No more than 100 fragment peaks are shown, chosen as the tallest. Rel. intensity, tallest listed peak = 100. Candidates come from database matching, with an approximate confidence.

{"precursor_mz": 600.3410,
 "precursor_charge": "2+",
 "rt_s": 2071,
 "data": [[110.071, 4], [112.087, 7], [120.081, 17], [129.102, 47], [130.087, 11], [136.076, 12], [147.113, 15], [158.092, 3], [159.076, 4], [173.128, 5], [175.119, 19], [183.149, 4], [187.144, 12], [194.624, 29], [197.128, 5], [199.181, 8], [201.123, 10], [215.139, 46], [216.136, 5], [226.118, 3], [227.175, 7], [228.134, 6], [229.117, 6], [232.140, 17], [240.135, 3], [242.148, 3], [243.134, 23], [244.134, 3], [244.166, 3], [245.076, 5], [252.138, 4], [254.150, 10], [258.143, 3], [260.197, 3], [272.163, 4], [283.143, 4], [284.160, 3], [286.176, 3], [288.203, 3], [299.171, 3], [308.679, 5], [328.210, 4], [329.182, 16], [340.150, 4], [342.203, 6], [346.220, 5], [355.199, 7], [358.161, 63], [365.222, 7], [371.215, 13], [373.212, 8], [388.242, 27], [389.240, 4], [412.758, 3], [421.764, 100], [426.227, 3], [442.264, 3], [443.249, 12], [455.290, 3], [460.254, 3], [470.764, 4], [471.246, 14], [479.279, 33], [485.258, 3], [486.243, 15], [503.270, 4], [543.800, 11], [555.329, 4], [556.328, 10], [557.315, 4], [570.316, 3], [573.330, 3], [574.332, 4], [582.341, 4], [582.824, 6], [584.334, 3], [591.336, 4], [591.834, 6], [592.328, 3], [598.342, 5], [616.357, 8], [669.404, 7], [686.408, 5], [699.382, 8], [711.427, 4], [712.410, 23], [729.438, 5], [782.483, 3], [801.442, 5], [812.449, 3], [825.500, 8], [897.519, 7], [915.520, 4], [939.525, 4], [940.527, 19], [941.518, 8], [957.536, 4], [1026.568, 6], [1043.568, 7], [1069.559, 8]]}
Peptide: LEDLLLDRGR
Posterior probability: 99%
Chemical formula: C51H90N16O17
Calculated monoisotopic mass: 1198.6670 Da
Precursor neutral mass: 1198.667 Da
Labelled peaks: 112.087 -> immonium R-NH3, 158.092 -> y1-NH3, 175.119 -> y1, 199.181 -> int. LL-CO, 201.123 -> int. DL-CO, 215.139 -> a2, 227.175 -> int. LL, 229.117 -> int. DL, 232.140 -> y2, 243.134 -> b2, 245.076 -> int. ED, 308.679 -> y5^2, 340.150 -> b3-H2O, 342.203 -> int. DLL, 358.161 -> b3, 365.222 -> y6^2, 371.215 -> y3-NH3, 388.242 -> y3, 412.758 -> y7-H2O^2, 421.764 -> y7^2, 443.249 -> a4, 455.290 -> int. DLLL, 470.764 -> y8-NH3^2, 471.246 -> b4, 479.279 -> y8^2, 485.258 -> y4-H2O, 486.243 -> y4-NH3, 503.270 -> y4, 543.800 -> y9^2, 584.334 -> b5, 591.336 -> precursor-H2O^2, 591.834 -> precursor-NH3^2, 598.342 -> y5-H2O, 616.357 -> y5, 711.427 -> y6-H2O, 712.410 -> y6-NH3, 729.438 -> y6, 812.449 -> b7, 825.500 -> y7-NH3, 940.527 -> y8-NH3, 1069.559 -> y9-NH3

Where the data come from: Precursors were fragmented using HCD. The sample consists of synthetic peptides.